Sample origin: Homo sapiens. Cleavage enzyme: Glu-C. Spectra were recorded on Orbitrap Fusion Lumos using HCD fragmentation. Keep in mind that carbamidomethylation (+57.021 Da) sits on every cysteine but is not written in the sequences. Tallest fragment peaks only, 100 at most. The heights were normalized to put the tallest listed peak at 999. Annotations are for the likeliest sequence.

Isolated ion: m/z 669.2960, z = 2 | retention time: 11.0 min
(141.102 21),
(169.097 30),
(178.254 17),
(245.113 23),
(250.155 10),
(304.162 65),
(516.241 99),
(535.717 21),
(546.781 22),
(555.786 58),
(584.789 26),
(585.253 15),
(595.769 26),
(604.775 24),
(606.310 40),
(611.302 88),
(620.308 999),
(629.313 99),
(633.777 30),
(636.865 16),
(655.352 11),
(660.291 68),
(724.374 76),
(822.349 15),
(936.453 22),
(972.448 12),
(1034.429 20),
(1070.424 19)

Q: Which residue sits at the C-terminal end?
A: Glutamate, written E.

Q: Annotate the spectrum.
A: a2 = 141.10; b2 = 169.10; b3-H2O = 250.16; y2 = 304.16; y4 = 516.24; y9 2+ = 535.72; b11-H3PO4 2+ = 546.78; y11-H3PO4 2+ = 584.79; y10 2+ = 585.25; b11 2+ = 595.77; parent-H3PO4 2+ = 620.31; y11 2+ = 633.78; b7 = 655.35; parent-H2O 2+ = 660.29; b8-H3PO4 = 724.37; b8 = 822.35; b10-H3PO4 = 936.45; y9-H3PO4 = 972.45; b10 = 1034.43; y9 = 1070.42

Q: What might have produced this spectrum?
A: APVSGSRS(ph)PDRE - 0.95